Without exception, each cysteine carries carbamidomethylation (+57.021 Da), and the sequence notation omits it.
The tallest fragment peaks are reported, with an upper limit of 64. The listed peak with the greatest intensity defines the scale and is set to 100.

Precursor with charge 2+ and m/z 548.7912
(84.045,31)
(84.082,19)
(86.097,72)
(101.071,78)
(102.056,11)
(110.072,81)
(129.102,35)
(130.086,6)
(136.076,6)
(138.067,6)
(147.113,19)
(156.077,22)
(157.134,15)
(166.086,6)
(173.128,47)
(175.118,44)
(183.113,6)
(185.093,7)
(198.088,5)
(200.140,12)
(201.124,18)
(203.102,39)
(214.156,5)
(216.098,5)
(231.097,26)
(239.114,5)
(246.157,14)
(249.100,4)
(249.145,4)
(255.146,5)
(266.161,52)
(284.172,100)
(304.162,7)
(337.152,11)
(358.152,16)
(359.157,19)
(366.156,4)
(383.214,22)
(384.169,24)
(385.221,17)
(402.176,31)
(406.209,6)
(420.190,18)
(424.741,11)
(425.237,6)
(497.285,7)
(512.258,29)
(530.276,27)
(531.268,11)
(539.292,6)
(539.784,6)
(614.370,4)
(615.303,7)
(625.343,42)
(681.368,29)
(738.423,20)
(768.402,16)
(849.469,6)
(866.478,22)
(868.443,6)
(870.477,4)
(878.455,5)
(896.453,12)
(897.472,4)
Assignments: y1 175.118, y2 246.157, y3 383.214, y4 512.258, y5 625.343, y6 738.423, y7 866.478, b2 231.097, b3 359.157, y7-NH3 849.469, y7-H2O 2+ 424.741, y7-NH3 2+ 425.237, a2 203.102, precursor-H2O 2+ 539.784, Imm-E-H2O 84.045, Imm-L/I 86.097, Imm-Q 101.071, Imm-E 102.056, Imm-H 110.072
Sequence: TEQIIEHAR (prob. 99%)
Modifications: none; Theoretical neutral mass: 1095.5673 Da; Explained intensity: 46%; Protein match: HTH HARE-type domain-containing protein (MXAN_4155, Q1D4U3); Protein positions: 159-167; Species: Myxococcus xanthus; Precursor neutral mass: 1095.568 Da; Order not fixed by the main ion series: T1-E2

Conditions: Origin (species): Myxococcus xanthus DK 1622. The sample: strain: DK1622 derivative. The digest was prepared with trypsin. Instrument of acquisition: Q Exactive.